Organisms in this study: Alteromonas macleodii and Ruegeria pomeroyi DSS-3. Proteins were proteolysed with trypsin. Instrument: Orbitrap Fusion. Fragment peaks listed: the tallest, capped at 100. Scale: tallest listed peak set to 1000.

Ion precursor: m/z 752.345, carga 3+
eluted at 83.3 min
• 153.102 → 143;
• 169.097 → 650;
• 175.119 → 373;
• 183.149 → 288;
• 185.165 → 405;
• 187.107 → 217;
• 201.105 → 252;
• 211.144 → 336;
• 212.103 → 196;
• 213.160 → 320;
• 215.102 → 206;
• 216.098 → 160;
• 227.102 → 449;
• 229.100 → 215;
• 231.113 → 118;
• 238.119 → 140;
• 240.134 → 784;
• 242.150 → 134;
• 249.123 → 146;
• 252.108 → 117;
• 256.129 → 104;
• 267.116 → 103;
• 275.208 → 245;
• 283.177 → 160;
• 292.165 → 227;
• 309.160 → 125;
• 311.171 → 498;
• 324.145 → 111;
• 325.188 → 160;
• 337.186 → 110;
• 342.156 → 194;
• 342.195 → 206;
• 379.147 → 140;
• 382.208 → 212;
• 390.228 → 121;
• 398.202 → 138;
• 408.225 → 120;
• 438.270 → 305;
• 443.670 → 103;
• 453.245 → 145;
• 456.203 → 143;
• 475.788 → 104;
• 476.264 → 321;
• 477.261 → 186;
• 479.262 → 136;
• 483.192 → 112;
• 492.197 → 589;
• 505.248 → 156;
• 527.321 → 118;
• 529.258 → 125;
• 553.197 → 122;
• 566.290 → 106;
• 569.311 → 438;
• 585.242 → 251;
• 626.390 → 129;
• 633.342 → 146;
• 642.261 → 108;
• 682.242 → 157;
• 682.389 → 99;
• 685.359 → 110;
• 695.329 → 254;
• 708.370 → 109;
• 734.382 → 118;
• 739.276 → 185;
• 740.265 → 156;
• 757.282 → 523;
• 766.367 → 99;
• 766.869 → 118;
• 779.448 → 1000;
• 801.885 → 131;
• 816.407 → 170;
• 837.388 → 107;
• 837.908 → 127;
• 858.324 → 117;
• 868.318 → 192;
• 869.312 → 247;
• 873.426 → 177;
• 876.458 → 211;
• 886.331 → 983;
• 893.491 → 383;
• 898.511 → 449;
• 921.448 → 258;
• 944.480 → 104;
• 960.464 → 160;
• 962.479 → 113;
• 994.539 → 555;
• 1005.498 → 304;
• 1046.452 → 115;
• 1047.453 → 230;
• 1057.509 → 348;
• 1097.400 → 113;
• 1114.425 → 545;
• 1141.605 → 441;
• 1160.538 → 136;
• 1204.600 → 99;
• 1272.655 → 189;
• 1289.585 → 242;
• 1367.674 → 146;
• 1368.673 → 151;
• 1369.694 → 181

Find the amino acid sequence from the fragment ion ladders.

Precursor m/z 752.345 at 3+ works out to 2254.013 Da neutral mass.

With water plus a proton (19.018) as the starting point, the y ladder from the C-terminus reads:
y2 275.208: +256.190 = tentatively K + K
y3 438.270: +163.062 = Y
y4 569.311: +131.041 = M
y5 682.389: +113.078 = L/I
y6 779.448: +97.059 = P
y7 893.491: +114.043 = N
y8 994.539: +101.048 = T
y9 1141.605: +147.066 = F
y10 1272.655: +131.050 = M
y11 1369.694: +97.039 = P
From the last y ion to the intact peptide (MH+): 885.33 = a gap, not read here

From the N-terminus, the b series, with one proton (1.007) as its origin:
b 342.156: +341.149 = a gap, not read here
b 456.203: +114.047 = N
b 585.242: +129.039 = E
b 642.261: +57.019 = G
b 757.282: +115.021 = D
b 886.331: +129.049 = E
b 1114.425: +228.094 = a gap consistent with D + L/I, or E + V, or M + P, or N + N

Combined: (341.149 Da)NEGDEPMFTNPLMY(256.190 Da). These steps give only the mass of each gap. Mass does not tell L from I, so L stands for either.

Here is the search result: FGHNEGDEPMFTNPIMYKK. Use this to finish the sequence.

The gap of 341.149 is FGH, calculated 341.149.
The gap of 256.190 is KK, calculated 256.190.
Calculated mass 2254.019 Da; observed 2254.013 Da.

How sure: 99%
Annotation:
m/z 275.208: y2
m/z 324.145: b3-18
m/z 325.188: int(NPI)
m/z 342.156: b3
m/z 379.147: b7(2+)
m/z 390.228: y6(2+)
m/z 438.270: y3
m/z 443.670: b8(2+)
m/z 456.203: b4
m/z 483.192: b9-18(2+)
m/z 492.197: b9(2+)
m/z 505.248: int(PIMY)
m/z 569.311: y4
m/z 585.242: b5
m/z 633.342: int(PIMYK)
m/z 642.261: b6
m/z 682.389: y5
m/z 685.359: y11(2+)
m/z 739.276: b7-18
m/z 740.265: b7-17
m/z 757.282: b7
m/z 779.448: y6
m/z 868.318: b8-18
m/z 869.312: b8-17
m/z 876.458: y7-17
m/z 886.331: b8
m/z 893.491: y7
m/z 994.539: y8
m/z 1046.452: b18-17(2+)
m/z 1097.400: b10-17
m/z 1114.425: b10
m/z 1141.605: y9
m/z 1272.655: y10
m/z 1369.694: y11